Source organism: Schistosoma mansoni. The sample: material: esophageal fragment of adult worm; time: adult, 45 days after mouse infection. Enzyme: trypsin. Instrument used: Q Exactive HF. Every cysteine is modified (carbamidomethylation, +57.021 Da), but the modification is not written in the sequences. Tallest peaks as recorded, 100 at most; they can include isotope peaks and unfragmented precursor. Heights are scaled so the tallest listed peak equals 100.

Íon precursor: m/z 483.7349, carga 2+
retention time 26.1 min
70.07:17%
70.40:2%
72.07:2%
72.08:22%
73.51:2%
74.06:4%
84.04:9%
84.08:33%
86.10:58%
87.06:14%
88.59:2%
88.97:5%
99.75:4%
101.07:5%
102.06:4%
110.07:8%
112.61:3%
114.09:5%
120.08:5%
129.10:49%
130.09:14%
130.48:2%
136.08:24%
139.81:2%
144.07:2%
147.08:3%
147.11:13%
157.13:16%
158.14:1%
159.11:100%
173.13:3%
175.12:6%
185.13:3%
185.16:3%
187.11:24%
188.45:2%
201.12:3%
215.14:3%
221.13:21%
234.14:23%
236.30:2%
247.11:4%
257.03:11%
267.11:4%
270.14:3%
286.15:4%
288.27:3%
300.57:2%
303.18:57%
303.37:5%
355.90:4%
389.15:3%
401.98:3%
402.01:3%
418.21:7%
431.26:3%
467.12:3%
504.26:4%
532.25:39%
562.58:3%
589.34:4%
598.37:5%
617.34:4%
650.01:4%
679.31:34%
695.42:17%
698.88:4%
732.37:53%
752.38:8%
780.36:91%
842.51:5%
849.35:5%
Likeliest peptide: SVTFNDQR - 99%
Elemental formula: C40H63N13O15
Cleavages seen: 6 of 7
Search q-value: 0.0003
From protein: SHSP domain-containing protein (A0A5K4F2Q3)
Protein positions: 222-229
Taxon: Schistosoma mansoni
Precursor neutral mass: 965.455 Da
Order taken from the database: S1-V2
Annotation: 159.11 -> a2, 780.36 -> y6, 303.18 -> y2, 532.25 -> y4, 679.31 -> y5, 187.11 -> b2, 72.08 -> immonium V, 87.06 -> immonium N, 84.04 -> immonium Q-NH3, 418.21 -> y3, 175.12 -> y1, 120.08 -> immonium F, 101.07 -> immonium Q, 74.06 -> immonium T, 286.15 -> y2-NH3, 270.14 -> b3-H2O, 201.12 -> internal VT, 173.13 -> internal VT-CO